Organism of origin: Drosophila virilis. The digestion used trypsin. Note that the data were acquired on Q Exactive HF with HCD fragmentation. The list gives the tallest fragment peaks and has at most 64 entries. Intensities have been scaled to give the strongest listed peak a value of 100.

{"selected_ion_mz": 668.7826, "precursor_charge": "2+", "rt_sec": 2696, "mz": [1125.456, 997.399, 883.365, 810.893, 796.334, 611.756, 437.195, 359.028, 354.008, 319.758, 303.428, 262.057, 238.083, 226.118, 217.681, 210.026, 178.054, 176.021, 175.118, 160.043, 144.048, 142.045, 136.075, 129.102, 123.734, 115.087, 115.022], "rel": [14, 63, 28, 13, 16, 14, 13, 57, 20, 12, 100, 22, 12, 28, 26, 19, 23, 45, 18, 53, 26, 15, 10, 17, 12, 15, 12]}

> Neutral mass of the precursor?
Taking the proton mass 1.00728 off the m/z and then multiplying by 2 gives 1335.551 Da.

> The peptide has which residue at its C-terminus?
That is arginine (R).

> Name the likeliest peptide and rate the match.
1) GGPQNSNNMMMR [0.99]

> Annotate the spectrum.
997.399: y8 | 883.365: y7 | 175.118: y1 | 796.334: y6 | 1125.456: y9 | 611.756: y10++ | 437.195: y3

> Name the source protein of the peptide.
Uncharacterized protein, isoform E (Dvir\GJ11489, A0A0Q9WJN6), residues 354 to 365.

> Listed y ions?
y1, y3, y6, y7, y8, y9 and y10.